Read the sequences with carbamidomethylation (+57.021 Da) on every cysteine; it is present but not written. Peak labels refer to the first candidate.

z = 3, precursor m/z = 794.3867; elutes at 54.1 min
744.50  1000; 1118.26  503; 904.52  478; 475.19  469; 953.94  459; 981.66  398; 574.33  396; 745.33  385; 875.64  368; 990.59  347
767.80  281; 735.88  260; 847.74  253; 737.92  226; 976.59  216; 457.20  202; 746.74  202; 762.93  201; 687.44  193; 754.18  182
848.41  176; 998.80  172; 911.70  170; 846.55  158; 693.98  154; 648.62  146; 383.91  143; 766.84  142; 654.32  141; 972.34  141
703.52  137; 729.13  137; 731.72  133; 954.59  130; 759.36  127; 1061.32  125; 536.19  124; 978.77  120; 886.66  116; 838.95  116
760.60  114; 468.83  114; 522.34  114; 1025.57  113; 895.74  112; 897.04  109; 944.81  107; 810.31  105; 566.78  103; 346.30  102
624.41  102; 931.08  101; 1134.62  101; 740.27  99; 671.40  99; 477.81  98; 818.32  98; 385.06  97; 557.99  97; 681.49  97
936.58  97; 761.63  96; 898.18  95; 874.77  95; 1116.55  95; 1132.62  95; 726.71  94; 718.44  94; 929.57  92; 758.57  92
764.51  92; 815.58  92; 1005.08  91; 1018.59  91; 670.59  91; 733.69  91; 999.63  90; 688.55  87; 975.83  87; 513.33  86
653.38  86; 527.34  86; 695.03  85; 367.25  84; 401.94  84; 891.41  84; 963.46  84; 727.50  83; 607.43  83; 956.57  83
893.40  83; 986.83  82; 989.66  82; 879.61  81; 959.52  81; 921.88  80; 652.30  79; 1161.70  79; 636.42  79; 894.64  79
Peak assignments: 346.30 (y3 +QAK); 475.19 (y4 +E); 574.33 (y5 +V); 687.44 (y6 +L); 744.50 (y7 +G); 875.64 (y8 +M); 976.59 (y9 +T); 1134.62 (y11 +GT); 671.40 (b7); 1132.62 (b12); 624.41 (b13²⁺ +S[Formyl]); 703.52 (b15²⁺ +GT); 754.18 (b16²⁺ +T); 904.52 (b19²⁺ +MGL); 953.94 (b20²⁺ +V); 1018.59 (b21²⁺ +E); 1118.26 (b23²⁺ +QA); 981.66 (y20-H2O²⁺); 990.59 (b10 or y20²⁺); 688.55 (y6 isotope); 745.33 (y7 isotope)
Likeliest peptide: QTTAPATMSTAAS[Formyl]GTTMGLVEQAK, very likely
Molecular formula: C97H165N27O38S2 | Precursor error: +5.6 ppm | Explained intensity: 40% | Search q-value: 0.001 | Order taken from the database: Q1-T7, M8-A12, G14-T15, Q22-A23

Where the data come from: Species listed for the study: Mus musculus and Rattus norvegicus. The sample: material: brain membrane fraction; treatment: control IgG affinity purification; method: Orbitrap Elite, CID top10. The peptides come from proteins digested with trypsin. Fragmentation was done with CID. Fragment masses are of low resolution, good to about 0.5 m/z.